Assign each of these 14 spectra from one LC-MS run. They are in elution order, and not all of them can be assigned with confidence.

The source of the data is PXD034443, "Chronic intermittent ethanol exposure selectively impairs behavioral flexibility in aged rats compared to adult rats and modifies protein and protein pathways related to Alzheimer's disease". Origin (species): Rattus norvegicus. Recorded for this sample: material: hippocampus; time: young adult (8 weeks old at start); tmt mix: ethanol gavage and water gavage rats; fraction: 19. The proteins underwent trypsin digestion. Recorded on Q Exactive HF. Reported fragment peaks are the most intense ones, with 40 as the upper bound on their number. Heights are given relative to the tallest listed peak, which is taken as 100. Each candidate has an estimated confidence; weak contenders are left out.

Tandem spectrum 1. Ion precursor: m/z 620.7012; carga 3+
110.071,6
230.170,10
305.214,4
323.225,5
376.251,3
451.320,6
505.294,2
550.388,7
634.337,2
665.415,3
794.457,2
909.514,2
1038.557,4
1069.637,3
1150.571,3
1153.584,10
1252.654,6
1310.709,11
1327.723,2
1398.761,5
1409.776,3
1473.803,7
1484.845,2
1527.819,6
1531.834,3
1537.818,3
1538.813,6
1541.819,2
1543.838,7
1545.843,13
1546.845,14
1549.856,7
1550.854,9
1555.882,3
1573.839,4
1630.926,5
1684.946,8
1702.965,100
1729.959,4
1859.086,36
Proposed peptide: [+304.2071]-AEEK[+304.2071]EDVK[+304.2071]
Estimated confidence: very likely
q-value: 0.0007
Annotation:
1310.709  b6
550.388  y2
451.320  y1
305.214  intact tag
376.251  b1
1409.776  b7
665.415  y3
794.457  y4
634.337  b3
1484.845  y7
505.294  b2

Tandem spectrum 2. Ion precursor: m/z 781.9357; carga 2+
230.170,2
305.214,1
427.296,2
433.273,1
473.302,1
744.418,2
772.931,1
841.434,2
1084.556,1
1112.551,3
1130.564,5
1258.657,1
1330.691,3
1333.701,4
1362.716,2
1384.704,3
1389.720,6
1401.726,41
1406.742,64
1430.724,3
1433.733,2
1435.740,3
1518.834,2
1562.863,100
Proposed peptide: [+304.2071]-QGVTEAAEK[+304.2071] with a sodium ion in place of a proton (+21.982 Da) (unlocalised)
Estimated confidence: toss-up
Annotation:
1562.863  precursor
1112.551  b8
744.418  y4
772.931  precursor-H2O++
1084.556  a8
433.273  b1
305.214  intact tag

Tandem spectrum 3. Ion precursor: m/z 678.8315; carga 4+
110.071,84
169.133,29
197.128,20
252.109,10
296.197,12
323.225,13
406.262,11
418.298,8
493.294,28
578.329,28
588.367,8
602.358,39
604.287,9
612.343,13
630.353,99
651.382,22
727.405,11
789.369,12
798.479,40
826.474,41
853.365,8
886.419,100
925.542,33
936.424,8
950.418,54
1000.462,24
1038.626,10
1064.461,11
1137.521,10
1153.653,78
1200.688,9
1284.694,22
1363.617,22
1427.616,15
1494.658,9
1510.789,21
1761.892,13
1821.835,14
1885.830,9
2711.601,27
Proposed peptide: [+304.2071]-TSHPVVIDMPEHNPGQM[+15.9949]GGTMR with an M+1 precursor
Estimated confidence: toss-up
Could also be: [+304.2071]-TSHPVVIDMPEHNPGQMGGTM[+15.9949]R with an M+1 precursor (long shot)
Annotation for the first candidate:
886.419  y9-CH4SO
630.353  b3
110.071  H immonium
1153.653  b8
950.418  y9
826.474  b5
798.479  a5
602.358  a3
925.542  b6
169.133  int(PV-CO)
493.294  b2
1000.462  y10-CH4SO
1363.617  y13-CH4SO
1284.694  b9
1510.789  b11
197.128  int(PV)
1427.616  y13
1821.835  y17-CH4SO
1761.892  b13
612.343  b3-H2O
789.369  y8-CH4SO
296.197  int(PVV)
1064.461  y10
406.262  b1
727.405  b4
1038.626  b7
252.109  int(HN)
1137.521  y11-CH4SO
1494.658  y14-CH4SO
1885.830  y17
604.287  y6-CH4SO
853.365  y8

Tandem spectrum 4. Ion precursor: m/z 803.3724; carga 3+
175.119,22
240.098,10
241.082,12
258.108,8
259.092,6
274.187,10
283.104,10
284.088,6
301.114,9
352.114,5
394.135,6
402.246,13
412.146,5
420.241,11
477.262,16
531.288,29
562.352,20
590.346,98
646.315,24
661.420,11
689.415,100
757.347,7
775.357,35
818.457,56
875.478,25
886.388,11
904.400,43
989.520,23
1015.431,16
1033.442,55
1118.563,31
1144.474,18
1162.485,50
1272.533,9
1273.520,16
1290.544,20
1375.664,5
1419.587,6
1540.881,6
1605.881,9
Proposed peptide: [+304.2071]-N[+0.9840]GLVEGNEQEEEEDEQVR
Estimated confidence: near certain
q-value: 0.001
Annotation:
689.415  b4
590.346  b3
818.457  b5
1033.442  y8
1162.485  y9
904.400  y7
775.357  y6
1118.563  b8
531.288  y4
875.478  b6
646.315  y5
989.520  b7
175.119  y1
562.352  a3
1290.544  y10
1144.474  y9-H2O
477.262  b2
1015.431  y8-H2O
1273.520  y10-NH3
402.246  y3
241.082  int(EE-H2O)
420.241  b1
661.420  a4
886.388  y7-H2O
283.104  int(EGN-H2O)
240.098  int(EQ-H2O)
274.187  y2
301.114  int(EGN)
1272.533  y10-H2O
258.108  int(EQ)
757.347  y6-H2O
1419.587  y11
259.092  int(EE)
1375.664  b10

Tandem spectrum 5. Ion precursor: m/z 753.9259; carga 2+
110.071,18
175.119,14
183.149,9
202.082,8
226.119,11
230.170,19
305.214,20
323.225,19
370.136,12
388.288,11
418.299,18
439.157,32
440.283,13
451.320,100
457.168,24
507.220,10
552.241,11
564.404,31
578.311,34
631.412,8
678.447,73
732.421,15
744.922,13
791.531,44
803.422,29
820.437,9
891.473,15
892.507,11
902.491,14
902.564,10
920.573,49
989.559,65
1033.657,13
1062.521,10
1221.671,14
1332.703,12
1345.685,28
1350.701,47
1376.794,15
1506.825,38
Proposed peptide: QGSNSIEINIK[+304.2071]
Estimated confidence: near certain
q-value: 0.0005
Annotation:
451.320  y1
678.447  y3
920.573  y5
791.531  y4
564.404  y2
457.168  b5-NH3
305.214  intact tag
744.922  precursor-H2O++
1033.657  y6
370.136  b4-NH3
902.564  y5-H2O

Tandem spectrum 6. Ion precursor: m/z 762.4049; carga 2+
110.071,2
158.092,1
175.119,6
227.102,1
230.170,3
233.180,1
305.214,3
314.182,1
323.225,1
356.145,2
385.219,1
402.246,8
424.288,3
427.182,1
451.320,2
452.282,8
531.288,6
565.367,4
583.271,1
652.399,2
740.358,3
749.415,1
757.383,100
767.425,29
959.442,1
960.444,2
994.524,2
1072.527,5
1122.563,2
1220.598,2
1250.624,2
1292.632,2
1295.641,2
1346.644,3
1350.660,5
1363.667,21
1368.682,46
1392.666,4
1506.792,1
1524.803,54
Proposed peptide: [+304.2071]-FISDPEEAGVR
Estimated confidence: near certain
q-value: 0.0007
Annotation:
757.383  y7
767.425  b4
402.246  y4
452.282  b1
531.288  y5
175.119  y1
1072.527  y10
565.367  b2
740.358  y7-NH3
305.214  intact tag
424.288  a1
1122.563  b7
356.145  int(PEE)
652.399  b3
1250.624  b9
158.092  y1-NH3
959.442  y9
227.102  int(PE)
583.271  int(PEEAGV)
385.219  y4-NH3
749.415  b4-H2O
314.182  y3-NH3
427.182  int(PEEA)

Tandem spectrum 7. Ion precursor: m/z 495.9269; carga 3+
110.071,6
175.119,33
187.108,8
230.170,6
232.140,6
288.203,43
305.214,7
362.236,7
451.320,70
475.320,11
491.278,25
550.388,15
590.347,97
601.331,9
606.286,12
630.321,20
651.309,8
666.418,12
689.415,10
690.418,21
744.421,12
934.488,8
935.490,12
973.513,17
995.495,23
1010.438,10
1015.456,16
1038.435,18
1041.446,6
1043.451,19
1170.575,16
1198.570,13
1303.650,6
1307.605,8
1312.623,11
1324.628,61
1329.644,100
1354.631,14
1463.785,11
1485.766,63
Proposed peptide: no reliable match

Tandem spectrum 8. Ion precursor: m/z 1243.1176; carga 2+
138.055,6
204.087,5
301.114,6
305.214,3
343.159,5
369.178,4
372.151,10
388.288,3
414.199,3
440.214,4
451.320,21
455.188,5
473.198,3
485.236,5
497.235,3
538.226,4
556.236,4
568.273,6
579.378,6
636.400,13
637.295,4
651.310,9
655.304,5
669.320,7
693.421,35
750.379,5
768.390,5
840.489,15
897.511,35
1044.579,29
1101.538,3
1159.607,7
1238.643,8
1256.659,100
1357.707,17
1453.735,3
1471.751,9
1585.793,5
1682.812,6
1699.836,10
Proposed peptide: IGGDAATTVNNNTPDFGFGGQK[+304.2071]
Estimated confidence: near certain
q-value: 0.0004
Annotation:
1256.659  y9
897.511  y6
693.421  y4
1044.579  y7
451.320  y1
1357.707  y10
840.489  y5
636.400  y3
1699.836  y13
1471.751  y11
1238.643  y9-H2O
1159.607  y8
669.320  b8-H2O
579.378  y2
1682.812  y13-NH3
568.273  b7-H2O
301.114  int(GGDA)
343.159  b4
485.236  b6
1585.793  y12
768.390  b9-H2O
305.214  intact tag
1453.735  y11-H2O
414.199  b5

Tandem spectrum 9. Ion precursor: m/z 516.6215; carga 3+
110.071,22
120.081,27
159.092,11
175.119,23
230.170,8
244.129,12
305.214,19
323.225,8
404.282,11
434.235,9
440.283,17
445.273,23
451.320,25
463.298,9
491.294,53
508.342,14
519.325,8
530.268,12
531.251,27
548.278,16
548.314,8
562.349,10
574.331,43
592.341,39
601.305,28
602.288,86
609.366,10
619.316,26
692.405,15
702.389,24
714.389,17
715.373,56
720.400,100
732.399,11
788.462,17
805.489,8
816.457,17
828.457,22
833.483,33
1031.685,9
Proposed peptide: unknown

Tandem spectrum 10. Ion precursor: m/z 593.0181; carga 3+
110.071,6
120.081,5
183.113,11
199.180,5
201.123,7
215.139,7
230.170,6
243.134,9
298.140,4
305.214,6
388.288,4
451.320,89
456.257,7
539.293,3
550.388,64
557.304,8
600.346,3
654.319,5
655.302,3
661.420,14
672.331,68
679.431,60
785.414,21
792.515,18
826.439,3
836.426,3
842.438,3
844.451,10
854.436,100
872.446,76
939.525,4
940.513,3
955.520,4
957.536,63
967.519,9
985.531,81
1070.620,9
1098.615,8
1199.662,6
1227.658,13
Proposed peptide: RDLATDLSLIEVK[+304.2071]
Estimated confidence: near certain
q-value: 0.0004
Annotation:
854.436  b8-H2O
451.320  y1
985.531  b9
872.446  b8
672.331  b6
550.388  y2
957.536  a9
679.431  y3
785.414  b7
792.515  y4
661.420  y3-H2O
1227.658  b11
183.113  int(LS-H2O)
844.451  a8
243.134  int(IE)
1070.620  a10
967.519  b9-H2O
557.304  b5
1098.615  b10
201.123  int(LS)
215.139  int(IE-CO)
456.257  b4
1199.662  a11
305.214  intact tag
654.319  b6-H2O
655.302  b6-NH3
539.293  b5-H2O

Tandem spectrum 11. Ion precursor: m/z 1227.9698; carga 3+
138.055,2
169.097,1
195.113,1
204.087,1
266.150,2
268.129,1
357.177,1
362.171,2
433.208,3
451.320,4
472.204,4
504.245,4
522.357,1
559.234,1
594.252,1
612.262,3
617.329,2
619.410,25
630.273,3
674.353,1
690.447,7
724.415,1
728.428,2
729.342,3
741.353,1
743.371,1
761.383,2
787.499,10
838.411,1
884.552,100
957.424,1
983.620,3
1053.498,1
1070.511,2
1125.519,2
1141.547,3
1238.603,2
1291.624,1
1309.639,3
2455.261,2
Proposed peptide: DVFAALGSPAPATGASGQASELAPSTADSAVPPAPAK[+304.2071]
Estimated confidence: very likely
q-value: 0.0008
Annotation:
884.552  y6
619.410  y3
787.499  y5
690.447  y4
472.204  int(PSTAD)
504.245  b5
451.320  y1
433.208  b4
983.620  y7
266.150  int(PAP)
761.383  b8
617.329  b6
362.171  b3
522.357  y2
674.353  b7
169.097  int(PA)
357.177  int(APST)
743.371  b8-H2O
195.113  int(PP)
559.234  int(PSTADS)

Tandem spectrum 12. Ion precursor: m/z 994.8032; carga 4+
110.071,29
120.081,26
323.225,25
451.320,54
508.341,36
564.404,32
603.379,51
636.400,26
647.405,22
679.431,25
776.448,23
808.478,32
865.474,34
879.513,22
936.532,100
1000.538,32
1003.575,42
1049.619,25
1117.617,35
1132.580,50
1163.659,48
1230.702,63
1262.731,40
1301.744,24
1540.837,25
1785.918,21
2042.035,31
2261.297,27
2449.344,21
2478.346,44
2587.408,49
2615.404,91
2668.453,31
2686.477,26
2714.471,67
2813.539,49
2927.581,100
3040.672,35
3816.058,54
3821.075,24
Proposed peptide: [+304.2071]-TLPQGAGHLAFSQRGLLVAGM[+15.9949]GDVVNIWAGQGK[+304.2071] with an M+3 precursor
Estimated confidence: long shot
Could also be: [+304.2071]-FSPLSRWEHGSIQAGTVQEELRVLHLHLK[+304.2071] (long shot); [+304.2071]-TLPQGAGHLAFSQRGLLVAGMGDVVNIW[+15.9949]AGQGK[+304.2071] with an M+3 precursor (long shot)
Annotation for the first candidate:
451.320  y1
508.341  y2
110.071  H immonium
2261.297  b20-H2O
636.400  y3
120.081  F immonium

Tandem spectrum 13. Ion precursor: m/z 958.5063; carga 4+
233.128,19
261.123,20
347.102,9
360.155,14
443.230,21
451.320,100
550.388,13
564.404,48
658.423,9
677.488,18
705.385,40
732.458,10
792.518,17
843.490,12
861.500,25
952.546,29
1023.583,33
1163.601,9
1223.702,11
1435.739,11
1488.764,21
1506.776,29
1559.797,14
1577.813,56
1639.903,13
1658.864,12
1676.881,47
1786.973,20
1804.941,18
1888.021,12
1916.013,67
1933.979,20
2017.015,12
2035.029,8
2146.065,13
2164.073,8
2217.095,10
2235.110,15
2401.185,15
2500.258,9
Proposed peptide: EGIK[+304.2071]EPESFNAAVQETEAPYISIAC[+57.0215]DLIK[+304.2071]
Estimated confidence: near certain
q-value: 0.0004
Annotation:
451.320  y1
1916.013  precursor++
1577.813  b12
564.404  y2
1676.881  b13
1023.583  y6
1506.776  b11
952.546  y5
861.500  b5
1488.764  b11-H2O
261.123  int(PY)
1933.979  b15
233.128  int(PY-CO)
677.488  y3
1804.941  b14
792.518  y4
2235.110  b18
1559.797  b12-H2O
2146.065  b17-H2O
2017.015  b16-H2O
843.490  b5-H2O
1658.864  b13-H2O
1223.702  y8
1435.739  b10
732.458  b4
2217.095  b18-H2O
347.102  int(AC[+57.0215]D)
2035.029  b16
2164.073  b17

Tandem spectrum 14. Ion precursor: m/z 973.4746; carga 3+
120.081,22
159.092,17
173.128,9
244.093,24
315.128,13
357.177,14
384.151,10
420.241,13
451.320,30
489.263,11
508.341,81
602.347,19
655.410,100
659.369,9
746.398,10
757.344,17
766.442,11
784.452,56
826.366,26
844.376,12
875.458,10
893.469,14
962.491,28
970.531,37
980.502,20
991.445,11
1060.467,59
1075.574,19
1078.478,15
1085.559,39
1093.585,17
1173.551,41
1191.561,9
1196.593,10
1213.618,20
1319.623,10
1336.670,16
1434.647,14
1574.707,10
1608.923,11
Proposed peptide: [+304.2071]-DS[+79.9663]LGSFSIQDASLQDWEFGK[+304.2071]
Estimated confidence: near certain
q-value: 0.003
Annotation:
655.410  y3
508.341  y2
1060.467  b7-H2O
784.452  y4
1173.551  b8-H2O
1085.559  y6
970.531  y5
451.320  y1
826.366  b5-H2O
244.093  int(QD)
120.081  F immonium
980.502  b7-H3PO4
1213.618  y7
602.347  b3-H3PO4
1093.585  b8-H3PO4
159.092  W immonium
757.344  b4
1336.670  b10-H3PO4
1078.478  b7
893.469  b6-H3PO4
1434.647  b10
357.177  int(IQD)
420.241  b1
315.128  int(QDA)
844.376  b5
489.263  b2-H3PO4
766.442  y4-H2O
991.445  b6
1574.707  b12-H2O
746.398  b5-H3PO4
1196.593  y7-NH3
1319.623  b9
1191.561  b8
659.369  b4-H3PO4